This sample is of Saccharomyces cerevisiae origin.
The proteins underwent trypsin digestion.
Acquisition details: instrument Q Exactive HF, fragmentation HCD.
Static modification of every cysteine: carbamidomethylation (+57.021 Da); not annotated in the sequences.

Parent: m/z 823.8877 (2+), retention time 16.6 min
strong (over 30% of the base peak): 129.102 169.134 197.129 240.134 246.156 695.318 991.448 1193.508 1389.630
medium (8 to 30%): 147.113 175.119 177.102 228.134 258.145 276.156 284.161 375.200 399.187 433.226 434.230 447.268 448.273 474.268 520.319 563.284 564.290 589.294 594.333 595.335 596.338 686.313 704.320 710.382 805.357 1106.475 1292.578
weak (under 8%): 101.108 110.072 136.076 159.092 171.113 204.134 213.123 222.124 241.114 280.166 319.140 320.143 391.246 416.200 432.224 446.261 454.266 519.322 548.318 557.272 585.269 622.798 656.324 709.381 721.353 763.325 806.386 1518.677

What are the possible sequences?
1. KEPVSDWTDDVEAR: 99%

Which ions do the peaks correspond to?
int(PV-CO) = 169.13; y10 = 1193.51; b2-H2O = 240.13; y12^2+ = 695.32; y12 = 1389.63; int(PV) = 197.13; y2 = 246.16; y8 = 991.45; b2 = 258.15; y4 = 474.27; int(PVSD) = 399.19; y5 = 589.29; y9 = 1106.48; y1 = 175.12; int(PVS) = 284.16; y11 = 1292.58; y6 = 704.32; y6-H2O = 686.31; y3 = 375.20; b4 = 454.27; W immonium = 159.09; int(PVSDW) = 585.27; y13 = 1518.68; a1 = 101.11; b6 = 656.32

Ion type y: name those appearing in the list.
y1, y2, y3, y4, y5, y6, y8, y9, y10, y11, y12 and y13.

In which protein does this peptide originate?
Pyruvate kinase 1 (CDC19, P00549), residues 446 to 459.

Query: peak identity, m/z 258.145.
m/z 258.145 = b2; the first 2 residues (KE), charge 1+.